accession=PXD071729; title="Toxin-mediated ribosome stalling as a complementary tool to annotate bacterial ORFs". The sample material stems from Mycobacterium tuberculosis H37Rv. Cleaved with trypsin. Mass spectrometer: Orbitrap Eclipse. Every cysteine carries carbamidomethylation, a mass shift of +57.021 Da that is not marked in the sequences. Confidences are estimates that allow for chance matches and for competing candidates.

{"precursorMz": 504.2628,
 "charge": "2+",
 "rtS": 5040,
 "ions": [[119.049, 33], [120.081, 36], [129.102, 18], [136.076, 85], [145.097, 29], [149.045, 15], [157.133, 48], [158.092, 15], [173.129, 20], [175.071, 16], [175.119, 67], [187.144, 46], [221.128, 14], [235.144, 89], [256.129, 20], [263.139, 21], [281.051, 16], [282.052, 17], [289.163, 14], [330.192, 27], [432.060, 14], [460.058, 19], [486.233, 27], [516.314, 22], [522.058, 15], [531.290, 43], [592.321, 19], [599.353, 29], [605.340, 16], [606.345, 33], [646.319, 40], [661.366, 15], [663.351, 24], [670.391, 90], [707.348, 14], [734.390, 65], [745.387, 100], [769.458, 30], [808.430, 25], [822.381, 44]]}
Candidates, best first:
  SSVAM[Oxidation]ELVR (prob. 60%)
  SSVAM[Oxidation]LVER (prob. 30%)
Neutral mass: 1006.511 Da
Peak assignments (best match): 670.391 y6-CH4SO+, 175.119 y1+, 734.390 y6+, 646.319 y5-NH3+, 769.458 y7-CH4SO+, 599.353 y5-CH4SO+, 663.351 y5+, 516.314 y4+, 256.129 b3-H2O+, 175.071 b2+, 158.092 y1-NH3+